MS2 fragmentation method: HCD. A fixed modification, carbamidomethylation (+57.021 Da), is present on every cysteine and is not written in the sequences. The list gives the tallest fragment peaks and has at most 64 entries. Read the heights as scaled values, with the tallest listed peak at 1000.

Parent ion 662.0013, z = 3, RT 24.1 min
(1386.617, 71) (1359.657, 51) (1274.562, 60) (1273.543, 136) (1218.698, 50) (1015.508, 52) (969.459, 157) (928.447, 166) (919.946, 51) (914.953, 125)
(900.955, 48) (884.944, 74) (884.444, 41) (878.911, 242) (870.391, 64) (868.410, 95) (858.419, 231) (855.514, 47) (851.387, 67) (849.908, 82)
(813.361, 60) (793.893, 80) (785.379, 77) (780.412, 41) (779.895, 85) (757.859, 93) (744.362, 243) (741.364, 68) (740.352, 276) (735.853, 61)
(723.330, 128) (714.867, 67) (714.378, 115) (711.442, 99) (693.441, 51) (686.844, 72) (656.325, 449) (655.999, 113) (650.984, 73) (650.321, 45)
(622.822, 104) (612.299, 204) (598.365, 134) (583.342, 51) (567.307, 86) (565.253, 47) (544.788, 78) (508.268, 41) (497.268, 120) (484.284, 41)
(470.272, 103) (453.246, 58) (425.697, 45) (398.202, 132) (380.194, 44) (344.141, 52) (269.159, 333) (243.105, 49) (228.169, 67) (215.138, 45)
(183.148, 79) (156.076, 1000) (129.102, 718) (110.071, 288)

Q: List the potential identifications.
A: KVNQKIGSCTQQDVELH
Reliability: 99%

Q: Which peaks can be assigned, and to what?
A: {"156.076": "y1", "269.159": "y2", "398.202": "y3", "497.268": "y4", "612.299": "y5", "740.352": "y6", "868.410": "y7", "969.459": "y8", "565.253": "y9^2", "1273.543": "y11", "1386.617": "y12", "757.859": "y13^2", "878.911": "y15^2", "928.447": "y16^2", "228.169": "b2", "470.272": "b4", "598.365": "b5", "711.442": "b6", "508.268": "b9^2", "622.822": "b11^2", "686.844": "b12^2", "744.362": "b13^2", "793.893": "b14^2", "858.419": "b15^2", "914.953": "b16^2", "380.194": "y3-H2O", "723.330": "y6-NH3", "851.387": "y7-NH3", "870.391": "y15-NH3^2", "453.246": "b4-NH3", "693.441": "b6-H2O", "735.853": "b13-NH3^2", "785.379": "b14-NH3^2", "849.908": "b15-NH3^2", "655.999": "parent-H2O^3", "656.325": "parent-NH3^3", "344.141": "int(DVE)", "484.284": "int(NQKI)", "110.071": "Imm-H"}

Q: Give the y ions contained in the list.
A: y1, y2, y3, y4, y5, y6, y7, y8, y9, y11, y12, y13, y15 and y16.

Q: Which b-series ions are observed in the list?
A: b2, b4, b5, b6, b9, b11, b12, b13, b14, b15 and b16.